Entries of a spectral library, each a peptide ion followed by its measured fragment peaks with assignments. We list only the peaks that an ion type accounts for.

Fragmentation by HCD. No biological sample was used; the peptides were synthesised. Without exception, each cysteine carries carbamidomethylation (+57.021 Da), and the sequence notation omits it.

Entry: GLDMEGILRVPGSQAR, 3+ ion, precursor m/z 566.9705
143.118	31 [a_2]
171.113	13 [b_2]
175.119	1 [y_1]
199.180	4 [IL-CO internal]
219.080	2 [DM-CO internal]
227.175	3 [IL internal]
247.075	2 [DM internal]
286.140	18 [b_3]
308.164	7 [y_6²⁺]
341.182	3 [VPGS internal]
376.117	1 [DME internal]
417.180	2 [b_4]
433.138	2 [DMEG internal]
435.749	5 [y_8²⁺]
492.291	13 [y_9²⁺]
493.260	5 [b_9²⁺]
501.247	4 [y_5-NH3]
518.227	2 [a_5]
518.269	2 [y_5]
546.223	3 [b_5]
548.838	4 [y_10²⁺]
560.966	6 [precursor-H2O³⁺]
577.344	60 [y_11²⁺]
615.321	19 [y_6]
632.856	3 [y_12-H2O²⁺]
641.865	48 [y_12²⁺]
707.385	32 [y_13²⁺]
714.389	3 [y_7]
755.893	4 [y_14-H2O²⁺]
764.899	100 [y_14²⁺]
985.511	2 [b_9]
1084.584	2 [b_10]
Probability correct: 0.99

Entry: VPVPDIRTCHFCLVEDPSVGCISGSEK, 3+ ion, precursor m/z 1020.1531
169.134	9 [a_2]
197.128	24 [b_2]
296.197	14 [b_3]
420.209	5 [y_4]
507.241	9 [y_5]
508.276	6 [b_5]
560.768	7 [y_11²⁺]
588.303	6 [b_10²⁺]
620.323	3 [y_6]
661.838	12 [b_11²⁺]
741.852	17 [b_12²⁺]
780.357	3 [y_7]
798.395	42 [b_13²⁺]
837.378	16 [y_8]
847.928	42 [b_14²⁺]
912.451	28 [b_15²⁺]
921.756	20 [y_24³⁺]
936.449	4 [y_9]
954.777	4 [y_25³⁺]
955.116	7 [y_25³⁺ isotope]
969.963	100 [b_16²⁺]
987.129	29 [y_26³⁺]
1014.152	21 [precursor-H2O³⁺]
1023.477	4 [y_10]
1038.543	3 [b_9]
1052.998	3 [b_18-H2O²⁺]
1062.007	5 [b_18²⁺]
1102.526	5 [y_11-H2O]
1111.538	7 [b_19²⁺]
1120.530	94 [y_11]
1175.600	6 [b_10]
1220.058	4 [b_21²⁺]
1235.556	20 [y_12]
1276.094	17 [y_22²⁺]
1364.598	28 [y_13]
1373.120	3 [y_24-H2O²⁺]
1382.130	46 [y_24²⁺]
1431.660	11 [y_25²⁺]
1463.663	13 [y_14]
1480.186	4 [y_26²⁺]
1576.744	4 [y_15]
1736.793	5 [y_16]
Probability correct: 0.99

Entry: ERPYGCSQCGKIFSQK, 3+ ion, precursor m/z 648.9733
129.102	18 [y_1-H2O]
130.086	4 [y_1-NH3]
136.075	4 [immonium Y]
147.113	14 [y_1]
258.145	4 [y_2-NH3]
269.124	5 [b_2-NH3]
286.150	11 [b_2]
362.205	7 [y_3]
484.254	6 [y_8²⁺]
489.706	5 [b_8²⁺]
509.273	8 [y_4]
569.723	4 [b_9²⁺]
591.790	5 [y_10²⁺]
605.961	30 [y_15³⁺]
622.362	9 [y_5]
642.971	61 [precursor-H2O³⁺]
643.299	100 [precursor-NH3³⁺]
662.281	7 [b_11²⁺]
718.822	13 [b_12²⁺]
763.312	5 [b_6]
792.354	10 [b_13²⁺]
807.486	8 [y_7]
826.870	4 [b_14-H2O²⁺]
830.381	20 [y_14²⁺]
835.871	5 [b_14²⁺]
850.352	5 [b_7]
890.899	4 [b_15-H2O²⁺]
899.908	16 [b_15²⁺]
967.511	10 [y_8]
978.407	6 [b_8]
Probability correct: 0.99

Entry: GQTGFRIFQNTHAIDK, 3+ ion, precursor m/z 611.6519
120.081	1 [immonium F]
129.102	2 [y_1-H2O]
130.086	2 [y_1-NH3]
147.113	3 [y_1]
169.061	9 [b_2-NH3]
186.087	19 [b_2]
262.140	2 [y_2]
270.109	1 [b_3-NH3]
287.135	4 [b_3]
446.262	2 [y_4]
537.273	1 [y_9²⁺]
549.957	4 [y_14³⁺]
583.323	3 [y_5]
592.642	3 [y_15³⁺]
605.649	66 [precursor-H2O³⁺]
605.980	100 [precursor-NH3³⁺]
625.814	1 [b_11²⁺]
671.859	2 [y_11²⁺]
684.370	2 [y_6]
729.871	2 [b_13²⁺]
745.399	3 [y_12²⁺]
760.405	1 [b_7]
765.402	1 [y_13-NH3²⁺]
773.910	23 [y_13²⁺]
786.411	2 [b_14²⁺]
798.412	4 [y_7]
815.432	4 [y_14-H2O²⁺]
815.926	6 [y_14-NH3²⁺]
824.435	70 [y_14²⁺]
835.411	2 [b_15-NH3²⁺]
843.920	7 [b_15²⁺]
Probability correct: 0.99

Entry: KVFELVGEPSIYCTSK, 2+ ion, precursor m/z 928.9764
129.102	24 [y_1-H2O]
147.113	4 [y_1]
210.160	2 [b_2-H2O]
228.171	5 [b_2]
234.145	7 [y_2]
277.118	7 [FE internal]
335.192	8 [y_3]
342.203	2 [ELV internal]
347.245	2 [a_3]
375.239	7 [b_3]
376.187	4 [VFE internal]
390.202	11 [FEL internal]
399.225	2 [ELVG internal]
476.287	3 [a_4]
486.269	3 [b_4-H2O]
489.271	11 [VFEL internal]
495.223	16 [y_4]
504.281	9 [b_4]
589.370	11 [a_5]
599.358	4 [b_5-H2O]
600.338	2 [b_11²⁺]
617.366	24 [b_5]
658.285	18 [y_5]
688.440	10 [a_6]
698.422	4 [b_6-H2O]
716.433	40 [b_6]
771.374	3 [y_6]
773.457	7 [b_7]
846.918	2 [b_15-H2O²⁺]
858.403	3 [y_7]
884.486	3 [b_8-H2O]
902.498	35 [b_8]
919.976	17 [precursor-H2O²⁺]
937.445	3 [y_8-H2O]
955.455	87 [y_8]
1066.492	3 [y_9-H2O]
1084.497	13 [y_9]
1086.587	3 [b_10]
1123.507	4 [y_10-H2O]
1141.519	100 [y_10]
1199.667	7 [b_11]
1240.588	48 [y_11]
1353.671	22 [y_12]
1362.736	6 [b_12]
1482.710	11 [y_13]
1522.756	2 [b_13]
1623.808	2 [b_14]
1629.780	20 [y_14]
1728.851	5 [y_15]
Probability correct: 0.99